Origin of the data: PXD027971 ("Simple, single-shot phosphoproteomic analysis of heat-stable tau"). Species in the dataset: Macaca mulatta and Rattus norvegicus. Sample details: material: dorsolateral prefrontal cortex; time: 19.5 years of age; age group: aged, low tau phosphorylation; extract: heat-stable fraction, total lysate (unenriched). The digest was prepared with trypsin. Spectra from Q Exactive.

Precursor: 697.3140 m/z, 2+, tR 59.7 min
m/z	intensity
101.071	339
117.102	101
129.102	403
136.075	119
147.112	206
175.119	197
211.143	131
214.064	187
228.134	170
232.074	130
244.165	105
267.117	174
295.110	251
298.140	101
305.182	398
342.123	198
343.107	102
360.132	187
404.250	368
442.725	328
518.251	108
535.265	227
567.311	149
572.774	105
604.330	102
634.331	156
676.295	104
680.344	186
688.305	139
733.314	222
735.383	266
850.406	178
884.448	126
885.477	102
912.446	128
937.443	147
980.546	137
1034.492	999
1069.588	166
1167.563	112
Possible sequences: {"QCQPSDTVCASVR": "99%"}
Mods: none
Formula: C54H92N18O21S2
Theoretical neutral mass: 1392.6126 Da
Cleavages seen: 8 of 12
From protein: Lymphocyte antigen 6H (LY6H, A0A1D5RE30)
Species: Macaca mulatta
Neutral mass: 1392.613 Da
Order not shown by the fragments: Q1-C2, C9-V12
Labelled peaks: 101.071 = a1, 175.119 = y1, 214.064 = b2-H2O, 232.074 = b2, 342.123 = b3-H2O, 343.107 = b3-NH3, 360.132 = b3, 535.265 = y5, 572.774 = y11-H2O^2, 634.331 = y6, 688.305 = precursor-H2O^2, 735.383 = y7, 850.406 = y8, 937.443 = y9, 1034.492 = y10